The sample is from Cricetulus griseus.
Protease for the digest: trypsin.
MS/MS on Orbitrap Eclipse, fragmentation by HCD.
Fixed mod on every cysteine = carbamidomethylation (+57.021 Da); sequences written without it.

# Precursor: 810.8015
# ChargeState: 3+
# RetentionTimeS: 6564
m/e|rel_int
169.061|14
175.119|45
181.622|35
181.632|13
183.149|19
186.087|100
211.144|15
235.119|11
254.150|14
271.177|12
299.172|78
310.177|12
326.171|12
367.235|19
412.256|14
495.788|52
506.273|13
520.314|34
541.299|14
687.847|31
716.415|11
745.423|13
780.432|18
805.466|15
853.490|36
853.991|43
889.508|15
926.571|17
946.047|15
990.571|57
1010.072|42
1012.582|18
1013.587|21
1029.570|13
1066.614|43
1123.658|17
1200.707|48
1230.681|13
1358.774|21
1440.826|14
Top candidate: ANLLEIAPHLSAPLPIM[Oxidation]LPIYK (99%)
Mods: oxidation on M17
Calculated monoisotopic mass: 2429.3756 Da
Mass error: +2.9 ppm
Bonds covered: 11 of 21
Source protein: Glycerol-3-phosphate dehydrogenase (Gpd2, G3HT22)
Protein positions: 145-166
Species: Cricetulus griseus
What each peak is: 169.06: b2-NH3; 183.15: int. PL-CO; 186.09: b2; 211.14: int. PL; 235.12: int. PH; 271.18: a3; 299.17: b3; 310.18: y2; 412.26: b4; 495.79: y8++; 506.27: int. PHLSA; 520.31: y4; 541.30: b5; 780.43: y6; 853.49: y15++; 853.99: y15++ M+1; 926.57: y8-CH4SO; 990.57: y8; 1010.07: y18++; 1066.61: y19++; 1200.71: y10; 1230.68: b12; 1358.77: y12; 1440.83: b14